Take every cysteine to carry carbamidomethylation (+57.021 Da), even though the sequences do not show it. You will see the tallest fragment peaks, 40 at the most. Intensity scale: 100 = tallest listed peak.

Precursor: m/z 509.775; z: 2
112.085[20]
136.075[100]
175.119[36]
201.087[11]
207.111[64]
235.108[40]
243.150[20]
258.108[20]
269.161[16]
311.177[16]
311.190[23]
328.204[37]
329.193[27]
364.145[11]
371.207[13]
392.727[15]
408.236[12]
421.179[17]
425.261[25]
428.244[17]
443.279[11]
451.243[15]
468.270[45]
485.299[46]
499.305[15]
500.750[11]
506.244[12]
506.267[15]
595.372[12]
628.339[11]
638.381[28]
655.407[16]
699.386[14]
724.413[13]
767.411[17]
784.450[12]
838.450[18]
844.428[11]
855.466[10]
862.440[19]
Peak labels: 136.075 -> imm Y; 207.111 -> a2; 485.299 -> y4; 468.270 -> y4-NH3; 235.108 -> b2; 328.204 -> y6^2; 175.119 -> y1; 638.381 -> y6-NH3; 258.108 -> internal-AEG; 243.150 -> y4^2; 838.450 -> y8-NH3; 428.244 -> y8^2; 421.179 -> b4; 767.411 -> y7-NH3; 655.407 -> y6; 392.727 -> y7^2; 784.450 -> y7; 364.145 -> b3; 201.087 -> internal-AE; 844.428 -> b8; 855.466 -> y8
Possible sequences:
- YAEGLPGRR: very strong
Bond coverage: 6 of 8
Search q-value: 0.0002

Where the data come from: Conditions of this sample: organism: Mycobacterium bovis BCG; medium: Sauton medium; extract: SDS-PAGE gel band, in-gel trypsin digest. Peptides were generated by digestion with trypsin. These spectra were measured on TripleTOF 5600.